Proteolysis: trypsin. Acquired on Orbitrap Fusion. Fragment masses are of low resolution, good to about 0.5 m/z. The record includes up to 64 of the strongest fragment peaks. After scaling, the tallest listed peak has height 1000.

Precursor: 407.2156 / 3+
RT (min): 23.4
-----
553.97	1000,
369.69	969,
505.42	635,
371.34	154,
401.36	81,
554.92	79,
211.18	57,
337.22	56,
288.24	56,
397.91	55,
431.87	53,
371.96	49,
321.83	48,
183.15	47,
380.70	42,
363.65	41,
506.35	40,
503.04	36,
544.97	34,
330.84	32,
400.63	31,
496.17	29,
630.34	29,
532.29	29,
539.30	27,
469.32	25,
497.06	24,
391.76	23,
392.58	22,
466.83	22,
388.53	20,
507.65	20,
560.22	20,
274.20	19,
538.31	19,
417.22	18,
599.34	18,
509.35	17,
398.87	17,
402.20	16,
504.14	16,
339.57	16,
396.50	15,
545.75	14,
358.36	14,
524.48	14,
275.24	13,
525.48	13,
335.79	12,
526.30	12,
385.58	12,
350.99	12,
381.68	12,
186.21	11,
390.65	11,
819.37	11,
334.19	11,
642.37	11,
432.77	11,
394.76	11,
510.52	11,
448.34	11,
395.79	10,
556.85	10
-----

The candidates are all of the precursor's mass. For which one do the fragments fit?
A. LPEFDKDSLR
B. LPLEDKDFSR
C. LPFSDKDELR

The peptide is LPFSDKDELR (C). The b and y ions that match come to 5 for A, 5 for B and 13 for C.

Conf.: secure, 99%
Assignments: {"y9^2": 553.97, "y9^3": 369.69, "y8^2": 505.42, "precursor-H2O^3": 401.36, "b2": 211.18, "y2": 288.24, "y7^2": 431.87, "a2": 183.15, "y5^2": 330.84, "y4": 532.29, "b8^2": 466.83}